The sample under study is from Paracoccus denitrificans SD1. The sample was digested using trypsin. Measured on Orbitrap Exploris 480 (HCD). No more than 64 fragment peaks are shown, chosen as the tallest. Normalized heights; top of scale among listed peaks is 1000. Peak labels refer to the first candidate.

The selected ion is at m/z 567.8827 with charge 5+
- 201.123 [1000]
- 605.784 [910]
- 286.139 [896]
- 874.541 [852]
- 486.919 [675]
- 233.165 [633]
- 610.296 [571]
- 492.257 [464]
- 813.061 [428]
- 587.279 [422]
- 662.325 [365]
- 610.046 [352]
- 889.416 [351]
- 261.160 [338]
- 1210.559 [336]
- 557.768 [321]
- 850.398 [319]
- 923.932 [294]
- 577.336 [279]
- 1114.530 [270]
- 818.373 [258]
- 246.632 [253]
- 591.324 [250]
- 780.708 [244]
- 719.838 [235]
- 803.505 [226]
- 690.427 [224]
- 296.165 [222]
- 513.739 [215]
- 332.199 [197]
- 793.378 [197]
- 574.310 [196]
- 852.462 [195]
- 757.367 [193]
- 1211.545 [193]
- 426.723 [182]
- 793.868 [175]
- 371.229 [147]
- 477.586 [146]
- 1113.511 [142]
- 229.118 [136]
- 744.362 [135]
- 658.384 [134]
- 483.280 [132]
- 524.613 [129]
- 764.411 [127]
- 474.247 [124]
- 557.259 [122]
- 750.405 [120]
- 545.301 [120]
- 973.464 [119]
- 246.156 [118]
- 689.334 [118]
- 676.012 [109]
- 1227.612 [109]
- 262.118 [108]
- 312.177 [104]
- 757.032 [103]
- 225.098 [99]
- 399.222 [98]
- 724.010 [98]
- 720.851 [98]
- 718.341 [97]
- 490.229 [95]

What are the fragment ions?
312.177: y2+
574.310: y4+
689.334: y5+
818.373: y6+
889.416: y7+
513.739: y8++
1113.511: y9+
557.259: y9++
1210.559: y10+
605.784: y10++
662.325: y11++
719.838: y12++
793.378: y13++
850.398: y14++
923.932: y15++
973.464: y16++
724.010: y18+++
757.032: y19+++
780.708: y20+++
813.061: y21+++
286.139: b3+
399.222: b4+
371.229: a4+
490.229: NFDL internal
492.257: PAVSH internal
591.324: PAVSHV internal
757.367: y19+++ 13C

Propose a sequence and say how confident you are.
* GLDIPAVSHVFNFDLPSHAEDYVHR [99%]
Probably mixed in: FLALLPYAVK, 2+, precursor 567.85. Ions: b2+ 261.160, b3+ 332.199, y5+ 577.336, y7+ 803.505, y8+ 874.541